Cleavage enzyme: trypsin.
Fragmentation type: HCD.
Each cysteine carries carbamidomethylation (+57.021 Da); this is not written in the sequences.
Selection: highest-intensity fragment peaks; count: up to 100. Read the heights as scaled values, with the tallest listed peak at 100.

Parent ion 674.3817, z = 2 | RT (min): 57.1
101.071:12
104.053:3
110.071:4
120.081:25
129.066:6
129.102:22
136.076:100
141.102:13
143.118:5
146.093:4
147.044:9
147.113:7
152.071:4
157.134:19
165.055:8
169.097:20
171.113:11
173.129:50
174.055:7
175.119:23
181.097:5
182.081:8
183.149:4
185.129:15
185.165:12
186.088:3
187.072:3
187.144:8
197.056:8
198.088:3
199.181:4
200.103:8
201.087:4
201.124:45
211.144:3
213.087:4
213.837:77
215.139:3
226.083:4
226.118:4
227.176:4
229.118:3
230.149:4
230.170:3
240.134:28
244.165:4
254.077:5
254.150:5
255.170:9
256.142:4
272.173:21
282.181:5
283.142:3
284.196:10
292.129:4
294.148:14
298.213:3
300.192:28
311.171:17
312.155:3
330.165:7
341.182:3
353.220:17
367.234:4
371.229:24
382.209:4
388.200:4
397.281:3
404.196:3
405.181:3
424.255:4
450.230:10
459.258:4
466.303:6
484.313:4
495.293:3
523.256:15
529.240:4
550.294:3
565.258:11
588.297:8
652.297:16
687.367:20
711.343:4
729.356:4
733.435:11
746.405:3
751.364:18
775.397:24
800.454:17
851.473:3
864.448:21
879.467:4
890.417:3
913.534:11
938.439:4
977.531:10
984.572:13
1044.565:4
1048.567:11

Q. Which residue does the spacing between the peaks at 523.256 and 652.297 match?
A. Between the peaks lies a gap of 129.041, matching glutamate (E), for which the residue mass is 129.043.

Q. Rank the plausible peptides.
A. SLVALLVETQM(+15.99)K
How sure: near certain

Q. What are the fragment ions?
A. immonium Q (101.071); immonium M (104.053); y1-18 (129.102); y1 (147.113); a2 (173.129); b2 (201.124); y2-64 (230.149); b3-18 (282.181); internal LVA (284.196); y2 (294.148); internal ALL (298.213); b3 (300.192); internal VET-18 (312.155); internal VET (330.165); b4-18 (353.220); b4 (371.229); internal LVAL (397.281); y3-18 (404.196); y3-17 (405.181); y4-64 (459.258); b5-18 (466.303); b5 (484.313); y4 (523.256); y5-64 (588.297); y5 (652.297); y6-64 (687.367); y6 (751.364); y7-64 (800.454); y7 (864.448); y8-64 (913.534); y8 (977.531); y9-64 (984.572); y9 (1048.567)

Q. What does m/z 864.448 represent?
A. The ion at m/z 864.448 is y7, corresponding to the last 7 residues (LVETQMK), charge 1+.